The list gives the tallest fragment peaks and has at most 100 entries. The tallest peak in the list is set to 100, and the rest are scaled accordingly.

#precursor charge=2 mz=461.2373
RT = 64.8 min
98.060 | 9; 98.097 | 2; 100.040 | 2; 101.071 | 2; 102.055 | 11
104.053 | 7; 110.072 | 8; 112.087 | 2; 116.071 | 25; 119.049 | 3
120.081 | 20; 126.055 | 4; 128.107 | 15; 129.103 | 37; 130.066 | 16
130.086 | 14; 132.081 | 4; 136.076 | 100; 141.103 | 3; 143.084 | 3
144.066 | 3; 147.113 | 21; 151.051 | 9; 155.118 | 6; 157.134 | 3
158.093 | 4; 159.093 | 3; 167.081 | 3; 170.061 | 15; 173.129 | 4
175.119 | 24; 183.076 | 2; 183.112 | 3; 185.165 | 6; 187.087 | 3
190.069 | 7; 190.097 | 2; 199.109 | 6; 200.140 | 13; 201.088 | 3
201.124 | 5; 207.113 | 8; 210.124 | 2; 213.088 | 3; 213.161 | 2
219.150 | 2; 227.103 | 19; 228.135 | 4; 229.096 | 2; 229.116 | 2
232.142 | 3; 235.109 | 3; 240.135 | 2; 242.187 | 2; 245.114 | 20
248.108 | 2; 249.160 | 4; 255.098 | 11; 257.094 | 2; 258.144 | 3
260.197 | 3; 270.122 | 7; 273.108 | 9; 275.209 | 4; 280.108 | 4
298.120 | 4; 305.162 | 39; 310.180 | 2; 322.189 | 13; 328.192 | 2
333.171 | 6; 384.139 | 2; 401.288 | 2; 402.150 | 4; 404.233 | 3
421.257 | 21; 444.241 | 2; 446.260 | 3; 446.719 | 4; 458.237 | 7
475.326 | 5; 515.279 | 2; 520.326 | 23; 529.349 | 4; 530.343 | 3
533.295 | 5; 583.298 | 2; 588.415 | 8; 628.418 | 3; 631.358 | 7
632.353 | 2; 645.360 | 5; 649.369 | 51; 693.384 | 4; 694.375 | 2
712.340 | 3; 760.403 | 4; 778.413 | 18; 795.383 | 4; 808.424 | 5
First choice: [Acetyl]-TEEVVFR - high, 85% / none of these - very low, 15%
Molecular formula: C41H64N10O14
Share of listed intensity explained: 38%
Backbone bonds with an ion: 6 of 6
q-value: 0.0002
Residues whose order the peaks leave open: none
Annotation:
175.12  y1
322.19  y2
421.26  y3
520.33  y4
649.37  y5
778.41  y6
144.07  b1
273.11  b2
402.15  b3
158.09  y1-17
305.16  y2-17
404.23  y3-17
631.36  y5-18
760.40  y6-18
255.10  b2-18
384.14  b3-18
116.07  a1
245.11  a2
102.06  immonium E
112.09  immonium R-17
120.08  immonium F

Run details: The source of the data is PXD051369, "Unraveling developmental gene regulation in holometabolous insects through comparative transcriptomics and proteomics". Sample origin: Bombyx mori. Experimental condition: material: whole animal; time: pupa, day 3 post-pupation; stage: pupa. Protease for the digest: trypsin. MS2 spectra: HCD, acquired on Orbitrap Exploris 480.